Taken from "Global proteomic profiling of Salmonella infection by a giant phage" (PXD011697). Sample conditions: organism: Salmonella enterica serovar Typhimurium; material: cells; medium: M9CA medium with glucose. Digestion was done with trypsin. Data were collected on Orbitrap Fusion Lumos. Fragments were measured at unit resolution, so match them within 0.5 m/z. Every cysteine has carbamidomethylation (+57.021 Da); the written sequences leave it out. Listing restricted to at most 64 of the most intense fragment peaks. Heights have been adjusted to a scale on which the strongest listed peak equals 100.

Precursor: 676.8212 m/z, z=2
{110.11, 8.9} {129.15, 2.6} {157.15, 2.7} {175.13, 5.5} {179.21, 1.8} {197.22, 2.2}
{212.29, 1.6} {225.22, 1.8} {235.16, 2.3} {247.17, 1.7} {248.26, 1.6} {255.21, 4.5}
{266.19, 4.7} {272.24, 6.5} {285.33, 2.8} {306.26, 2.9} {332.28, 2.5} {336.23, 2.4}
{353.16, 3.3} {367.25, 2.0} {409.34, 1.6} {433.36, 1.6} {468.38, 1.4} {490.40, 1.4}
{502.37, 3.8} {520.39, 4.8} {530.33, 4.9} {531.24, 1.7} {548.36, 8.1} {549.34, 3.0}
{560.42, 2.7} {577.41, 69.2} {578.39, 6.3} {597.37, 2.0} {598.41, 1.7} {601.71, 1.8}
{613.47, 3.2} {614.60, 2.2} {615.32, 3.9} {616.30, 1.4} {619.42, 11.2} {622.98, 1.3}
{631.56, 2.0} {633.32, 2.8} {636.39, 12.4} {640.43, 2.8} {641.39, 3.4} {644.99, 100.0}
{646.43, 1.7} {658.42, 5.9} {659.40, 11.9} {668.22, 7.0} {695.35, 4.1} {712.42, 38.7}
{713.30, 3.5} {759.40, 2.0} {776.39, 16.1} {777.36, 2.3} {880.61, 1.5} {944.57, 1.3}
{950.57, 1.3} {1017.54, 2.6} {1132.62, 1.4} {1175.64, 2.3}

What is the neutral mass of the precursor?
It comes to 1351.628 Da, via (m/z − 1.00728) × 2.

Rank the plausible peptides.
RM(ox)VEEDPAHPR (prob. 98%)

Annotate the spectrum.
Imm-H: 110.11
a(1): 129.15
y(1)-H2O: 157.15
y(1): 175.13
y(2)-NH3: 255.21
y(2): 272.24
y(5)-NH3: 560.42
y(5): 577.41
y(5) iso1: 578.39
a(5): 633.32
b(6): 776.39
b(6) iso1: 777.36

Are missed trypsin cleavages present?
Missed sites: 1, after R1.

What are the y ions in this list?
y1, y2 and y5.

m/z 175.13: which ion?
m/z 175.13: y(1), the last residue (R), charge 1+.